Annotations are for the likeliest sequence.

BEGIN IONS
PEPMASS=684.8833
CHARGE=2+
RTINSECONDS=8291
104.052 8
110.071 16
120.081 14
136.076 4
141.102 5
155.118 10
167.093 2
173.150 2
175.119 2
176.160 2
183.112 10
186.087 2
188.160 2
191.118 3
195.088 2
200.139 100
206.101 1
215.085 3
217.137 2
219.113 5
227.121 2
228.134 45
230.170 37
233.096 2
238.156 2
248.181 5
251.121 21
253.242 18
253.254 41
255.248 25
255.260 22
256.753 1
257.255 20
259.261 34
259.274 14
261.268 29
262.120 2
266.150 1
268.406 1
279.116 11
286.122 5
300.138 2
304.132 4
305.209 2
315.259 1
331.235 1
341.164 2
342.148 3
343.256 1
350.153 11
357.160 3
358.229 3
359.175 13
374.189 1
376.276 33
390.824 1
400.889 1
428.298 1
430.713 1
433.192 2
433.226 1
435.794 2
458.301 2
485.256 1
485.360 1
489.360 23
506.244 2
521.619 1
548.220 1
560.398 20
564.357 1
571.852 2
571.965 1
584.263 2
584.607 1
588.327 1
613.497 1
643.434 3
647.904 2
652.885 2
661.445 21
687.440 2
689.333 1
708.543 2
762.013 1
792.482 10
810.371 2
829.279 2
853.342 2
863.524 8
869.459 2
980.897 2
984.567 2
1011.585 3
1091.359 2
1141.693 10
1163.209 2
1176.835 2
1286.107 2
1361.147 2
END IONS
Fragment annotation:
104.052 imm M
120.081 imm F
200.139 a2
228.134 b2
230.170 whole tag
286.122 int(AMT-H2O)
304.132 int(AMT)
341.164 b3-H2O
342.148 b3-NH3
350.153 int(MFA)
359.175 b3
376.276 y1
489.360 y2
506.244 b4
560.398 y3
643.434 y4-H2O
661.445 y4
792.482 y5
863.524 y6
Proposed sequence: NIMFAMTAIK[TMT6plex] (confidence 99%)
Calculated monoisotopic mass: 1367.7508 Da; Precursor mass error: +0.9 ppm; Bonds covered: 8 of 9; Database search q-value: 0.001; Protein: Small ribosomal subunit protein uS13 (MGAL_10B015393, A0A8B6G0N3); Location: 25-34; Species: Mytilus galloprovincialis; Neutral mass: 1367.752 Da; Stretches of unproven order: N1-I2

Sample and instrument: This sample is of Mytilus galloprovincialis origin. Recorded for this sample: material: oocytes; multiplexed conditions: seawater control, DMSO 1.5 M, ethylene glycol 1.5 M, each cryoprotectant with flash freezing or monitored slow freezing; fraction: 7. The enzyme used for digestion was trypsin. Measurements were performed with LTQ Orbitrap Elite as the instrument.